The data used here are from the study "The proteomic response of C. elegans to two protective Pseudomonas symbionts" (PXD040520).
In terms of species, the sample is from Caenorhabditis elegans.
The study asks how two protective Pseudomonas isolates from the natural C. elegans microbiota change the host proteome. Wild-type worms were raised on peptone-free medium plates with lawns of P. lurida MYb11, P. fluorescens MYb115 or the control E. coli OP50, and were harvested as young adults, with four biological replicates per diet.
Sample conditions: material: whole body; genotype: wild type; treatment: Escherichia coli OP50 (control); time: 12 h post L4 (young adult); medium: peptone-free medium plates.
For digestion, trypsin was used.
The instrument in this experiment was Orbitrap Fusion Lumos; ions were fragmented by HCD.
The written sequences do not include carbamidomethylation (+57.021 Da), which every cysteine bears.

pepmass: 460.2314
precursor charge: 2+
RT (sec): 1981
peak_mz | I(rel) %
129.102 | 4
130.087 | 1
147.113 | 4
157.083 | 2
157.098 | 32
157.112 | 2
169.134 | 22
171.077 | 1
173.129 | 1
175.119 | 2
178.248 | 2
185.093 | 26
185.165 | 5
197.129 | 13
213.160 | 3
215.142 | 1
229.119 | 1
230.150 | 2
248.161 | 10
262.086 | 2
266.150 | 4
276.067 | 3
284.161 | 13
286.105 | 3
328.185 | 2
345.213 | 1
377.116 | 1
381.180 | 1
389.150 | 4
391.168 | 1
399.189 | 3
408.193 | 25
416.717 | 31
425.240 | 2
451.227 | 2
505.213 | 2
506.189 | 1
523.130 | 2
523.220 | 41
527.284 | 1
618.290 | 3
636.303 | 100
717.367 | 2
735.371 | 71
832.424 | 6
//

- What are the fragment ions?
  y1 +K at 147.113, y2 +T at 248.161, y3 +C at 408.193, y4 +D at 523.220, y5 +I at 636.303, y6 +V at 735.371, y7 +P at 832.424, y7^2 at 416.717, b2 +SP at 185.093, b3 +V at 284.161, y1-H2O at 129.102, y1-NH3 at 130.087, y2-H2O at 230.150, y3-NH3 at 391.168, y4-H2O at 505.213, y4-NH3 at 506.189, y5-H2O at 618.290, y6-H2O at 717.367, b3-H2O at 266.150, a2 at 157.098, precursor-H2O^2 at 451.227, PV-CO internal at 169.134, VI-CO internal at 185.165, PV internal at 197.129, VI internal at 213.160, ID internal at 229.119, CT internal at 262.086, DC internal at 276.067, VID internal at 328.185, DCT internal at 377.116, IDC internal at 389.150, PVID internal at 425.240

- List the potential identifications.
  SPVIDCTK - firm

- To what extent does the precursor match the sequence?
  Taking 460.2313 as the calculated m/z, the error equals +0.2 ppm.

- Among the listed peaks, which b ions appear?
  b2 and b3.

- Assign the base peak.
  Peak m/z 636.303 -> y5: the last 5 residues (IDCTK), charge 1+.